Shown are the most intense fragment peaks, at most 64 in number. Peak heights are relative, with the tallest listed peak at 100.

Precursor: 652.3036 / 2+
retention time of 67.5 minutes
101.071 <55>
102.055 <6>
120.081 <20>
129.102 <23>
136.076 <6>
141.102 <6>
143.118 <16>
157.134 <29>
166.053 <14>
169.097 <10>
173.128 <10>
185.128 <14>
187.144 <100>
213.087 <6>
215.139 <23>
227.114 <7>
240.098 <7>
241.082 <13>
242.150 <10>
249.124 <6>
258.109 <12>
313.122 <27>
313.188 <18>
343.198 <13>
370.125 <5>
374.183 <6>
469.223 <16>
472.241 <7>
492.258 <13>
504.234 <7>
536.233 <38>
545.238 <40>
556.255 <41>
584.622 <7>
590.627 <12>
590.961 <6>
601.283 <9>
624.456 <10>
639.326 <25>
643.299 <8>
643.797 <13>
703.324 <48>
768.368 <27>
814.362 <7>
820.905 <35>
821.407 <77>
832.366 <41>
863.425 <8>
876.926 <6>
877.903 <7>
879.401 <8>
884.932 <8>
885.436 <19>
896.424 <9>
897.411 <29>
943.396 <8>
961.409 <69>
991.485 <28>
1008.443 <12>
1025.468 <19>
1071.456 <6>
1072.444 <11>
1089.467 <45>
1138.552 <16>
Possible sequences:
  TLQEEFSRFM[Oxidation]	99%
Elemental formula: C57H86N14O19S
Precursor mass error: +0.9 ppm
Intensity explained: 68%
Bond coverage: 8 of 9
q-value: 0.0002
Protein match: Dynamin-like GTPase OPA1, mitochondrial (OPA1, O60313)
Residues: 676-685
Organism: Homo sapiens
Measured neutral mass: 1302.593 Da
Stretches of unproven order: T1-L2
Peak identities: [(187.144, "a2"), (961.409, "y7"), (101.071, "imm. Q"), (703.324, "y5"), (1089.467, "y8"), (556.255, "y4"), (832.366, "y6"), (545.238, "y8^2+"), (536.233, "y8-18^2+"), (897.411, "y7-64"), (991.485, "b8"), (768.368, "y6-64"), (313.122, "y2"), (639.326, "y5-64"), (215.139, "b2"), (120.081, "imm. F"), (1025.468, "y8-64"), (469.223, "y3"), (1138.552, "b9"), (166.053, "y1"), (492.258, "y4-64"), (343.198, "b3"), (643.797, "prec-17^2+"), (258.109, "internal QE"), (1072.444, "y8-17"), (242.150, "internal LQ"), (601.283, "b5"), (643.299, "prec-18^2+"), (943.396, "y7-18"), (472.241, "b4"), (814.362, "y6-18"), (240.098, "internal QE-18"), (102.055, "imm. E"), (1071.456, "y8-18"), (249.124, "y2-64")]

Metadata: Origin (species): Homo sapiens. Conditions of this sample: run type: fraction series; strain: SK-N-MC expressing HLA-A*02:01; material: cells; health: Ewing sarcoma; treatment: interferon gamma; dose: 100 IU/mL; time: 24 h; extract: HLA class I peptides (bb7.2 immunoprecipitation); fraction: 3. Digestion protocol: none (no protease). Measured on Orbitrap Fusion (HCD).